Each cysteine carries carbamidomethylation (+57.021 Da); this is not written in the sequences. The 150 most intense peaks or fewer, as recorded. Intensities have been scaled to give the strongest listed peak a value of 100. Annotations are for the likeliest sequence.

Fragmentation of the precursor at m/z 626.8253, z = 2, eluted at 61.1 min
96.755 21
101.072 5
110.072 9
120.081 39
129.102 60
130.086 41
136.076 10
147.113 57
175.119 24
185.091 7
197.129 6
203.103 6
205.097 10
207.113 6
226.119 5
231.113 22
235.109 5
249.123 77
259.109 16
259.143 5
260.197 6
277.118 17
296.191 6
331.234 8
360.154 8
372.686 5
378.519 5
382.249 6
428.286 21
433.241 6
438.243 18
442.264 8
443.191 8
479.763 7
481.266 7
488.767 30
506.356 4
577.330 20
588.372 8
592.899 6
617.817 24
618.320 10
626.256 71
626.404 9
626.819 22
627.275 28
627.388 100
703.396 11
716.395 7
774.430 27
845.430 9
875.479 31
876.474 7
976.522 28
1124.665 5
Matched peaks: 120.081 immonium F; 129.102 y_1-H2O; 130.086 y_1-NH3; 147.113 y_1; 185.091 int. TT-H2O; 203.103 int. TT; 249.123 a_2; 259.109 b_2-H2O; 260.197 y_2; 277.118 b_2; 331.234 y_3; 360.154 b_3-H2O; 438.243 y_8 2+; 442.264 y_4-H2O; 479.763 y_9-H2O 2+; 488.767 y_9 2+; 588.372 y_5; 617.817 p-H2O 2+; 618.320 p-H2O 2+ 13C; 626.819 p 2+; 703.396 y_6; 774.430 y_7; 875.479 y_8; 876.474 y_8 13C; 976.522 y_9
Candidate peptides:
#1 EFTTADKEAIK, 99%
Mods: none; Precursor error: +1.1 ppm; Cleavages seen: 8 of 10; Protein: J domain-containing protein (TRIADDRAFT_60480, B3S8B7); Residues: 355-365; Precursor neutral mass: 1251.636 Da; Order taken from the database: E1-F2, K7-E8

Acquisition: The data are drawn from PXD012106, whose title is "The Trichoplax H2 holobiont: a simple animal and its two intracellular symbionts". Sample: Trichoplax sp. H2. Experimental condition: material: whole animals. The proteins were cleaved with trypsin. Measured on Q Exactive (HCD).